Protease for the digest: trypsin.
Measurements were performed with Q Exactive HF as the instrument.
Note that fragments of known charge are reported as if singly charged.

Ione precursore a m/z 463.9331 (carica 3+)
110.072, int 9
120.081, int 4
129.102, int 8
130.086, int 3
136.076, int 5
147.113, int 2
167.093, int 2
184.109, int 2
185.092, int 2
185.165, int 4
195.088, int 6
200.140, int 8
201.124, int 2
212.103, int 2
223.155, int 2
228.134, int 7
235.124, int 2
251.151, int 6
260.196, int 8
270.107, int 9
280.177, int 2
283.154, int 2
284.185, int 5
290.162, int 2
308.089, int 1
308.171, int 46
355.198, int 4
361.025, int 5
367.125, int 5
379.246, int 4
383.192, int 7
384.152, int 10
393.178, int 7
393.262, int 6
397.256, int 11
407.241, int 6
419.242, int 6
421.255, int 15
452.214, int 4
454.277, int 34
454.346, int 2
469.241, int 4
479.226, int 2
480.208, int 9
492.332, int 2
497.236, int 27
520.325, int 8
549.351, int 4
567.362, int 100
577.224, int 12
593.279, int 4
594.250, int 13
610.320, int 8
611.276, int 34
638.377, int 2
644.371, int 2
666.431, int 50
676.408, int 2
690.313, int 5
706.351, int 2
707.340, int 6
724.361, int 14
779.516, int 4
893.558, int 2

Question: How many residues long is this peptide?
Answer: It contains 13 residues.

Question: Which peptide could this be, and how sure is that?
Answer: NPGDINIVLGHLK
Probability correct: 99%

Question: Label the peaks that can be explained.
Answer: 110.072 H immonium | 129.102 y1-18 | 130.086 y1-17 | 147.113 y1 | 167.093 internal GH-28 | 184.109 a2 | 195.088 internal GH | 200.140 internal IN-28 | 212.103 b2 | 223.155 internal HL-28 | 228.134 internal IN | 251.151 internal HL | 260.196 y2 | 270.107 internal PGD | 284.185 y5^2 | 308.171 internal LGH | 367.125 b4-17 | 379.246 y3-18 | 383.192 internal PGDI | 384.152 b4 | 397.256 y3 | 407.241 internal VLGH | 421.255 internal LGHL | 454.277 y4 | 469.241 a5 | 479.226 b5-18 | 480.208 b5-17 | 497.236 b5 | 567.362 y5 | 594.250 b6-17 | 610.320 internal PGDINI | 611.276 b6 | 638.377 y12^2 | 666.431 y6 | 706.351 b7-18 | 707.340 b7-17 | 724.361 b7 | 779.516 y7 | 893.558 y8

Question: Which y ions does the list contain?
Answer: y1, y2, y3, y4, y5, y6, y7, y8 and y12.

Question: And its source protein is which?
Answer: Elongation factor 3 (SMACR_03040, A0A8S8ZNZ7), residues 339 to 351.

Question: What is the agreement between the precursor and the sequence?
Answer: Theoretical m/z 463.9331; mass error -0.1 ppm.